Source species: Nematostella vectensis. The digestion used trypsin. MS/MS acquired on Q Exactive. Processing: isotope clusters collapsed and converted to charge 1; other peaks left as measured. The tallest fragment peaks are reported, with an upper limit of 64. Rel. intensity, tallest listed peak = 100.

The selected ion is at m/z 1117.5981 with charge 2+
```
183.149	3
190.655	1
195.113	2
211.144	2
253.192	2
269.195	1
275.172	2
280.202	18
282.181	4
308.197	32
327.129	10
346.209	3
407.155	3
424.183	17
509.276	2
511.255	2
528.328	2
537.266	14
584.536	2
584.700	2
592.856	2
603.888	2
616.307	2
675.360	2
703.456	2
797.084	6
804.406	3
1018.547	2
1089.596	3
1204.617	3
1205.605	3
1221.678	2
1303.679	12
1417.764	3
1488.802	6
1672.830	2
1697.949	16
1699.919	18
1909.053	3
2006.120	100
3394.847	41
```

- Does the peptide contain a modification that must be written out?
  No modification to report.

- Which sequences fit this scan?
  NDPPIPLAIVDATIESELAQK
Estimated probability: 0.99

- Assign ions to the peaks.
  275.172  y2+
282.181  PLA internal
308.197  PPI internal
327.129  b3+
346.209  y3+
407.155  b4-NH3+
424.183  b4+
509.276  a5+
537.266  b5+
616.307  b6-H2O+
675.360  y6+
804.406  y7+
1018.547  y9+
1089.596  y10+
1204.617  y11+
1303.679  y12+
1697.949  y16+

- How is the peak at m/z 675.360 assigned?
  m/z 675.360 = y6+; the last 6 residues (SELAQK), charge 1+.

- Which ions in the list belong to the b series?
  b3, b4 and b5.

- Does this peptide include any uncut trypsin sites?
  Missed cleavages: none.

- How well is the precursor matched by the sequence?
  The mass error is -1.1 ppm, as the calculated m/z is 1117.5994.